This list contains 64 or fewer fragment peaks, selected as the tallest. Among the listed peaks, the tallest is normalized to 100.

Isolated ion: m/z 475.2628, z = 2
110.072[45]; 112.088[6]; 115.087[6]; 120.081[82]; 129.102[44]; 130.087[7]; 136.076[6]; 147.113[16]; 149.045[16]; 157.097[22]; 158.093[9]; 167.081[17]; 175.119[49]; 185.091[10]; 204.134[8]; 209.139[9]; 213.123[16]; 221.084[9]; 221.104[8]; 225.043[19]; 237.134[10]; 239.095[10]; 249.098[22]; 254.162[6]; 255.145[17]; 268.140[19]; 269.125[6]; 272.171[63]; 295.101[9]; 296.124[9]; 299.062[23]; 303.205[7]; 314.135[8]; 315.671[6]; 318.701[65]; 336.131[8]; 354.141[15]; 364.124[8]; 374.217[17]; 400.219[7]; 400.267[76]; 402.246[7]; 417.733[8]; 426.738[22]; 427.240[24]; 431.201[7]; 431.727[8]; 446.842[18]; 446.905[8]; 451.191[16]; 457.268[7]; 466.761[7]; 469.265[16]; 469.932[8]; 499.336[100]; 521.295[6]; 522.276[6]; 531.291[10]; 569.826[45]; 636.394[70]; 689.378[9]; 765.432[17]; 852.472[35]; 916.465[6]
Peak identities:
175.119 → y1 +R
272.171 → y2 +P
400.267 → y3 +K
499.336 → y4 +V
636.394 → y5 +H
318.701 → y5++
765.432 → y6 +E
852.472 → y7 +S
426.738 → y7++
185.091 → b2 +PS
314.135 → b3 +E
451.191 → b4 +H
158.093 → y1-NH3
254.162 → y2-H2O
255.145 → y2-NH3
374.217 → y6-H2O++
417.733 → y7-H2O++
167.081 → b2-H2O
296.124 → b3-H2O
157.097 → a2
209.139 → int(HV-CO)
237.134 → int(HV)
336.131 → int(SEH-H2O)
354.141 → int(SEH)
110.072 → imm. H
112.088 → imm. R-NH3
Proposed sequence: PSEHVKPR (confidence 0.99)
Modified residues: none
Molecular formula: C41H68N14O12
Theoretical neutral mass: 948.5141 Da
Precursor error: -3.2 ppm
Share of listed intensity explained: 57%
From protein: Interleukin-4 receptor subunit alpha (IL4R, P24394)
Location: 117-124
Taxon: Homo sapiens
Order not fixed by the main ion series: none

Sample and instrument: The biological material was derived from Homo sapiens. Protein cleavage by trypsin. The data were collected using HCD fragmentation.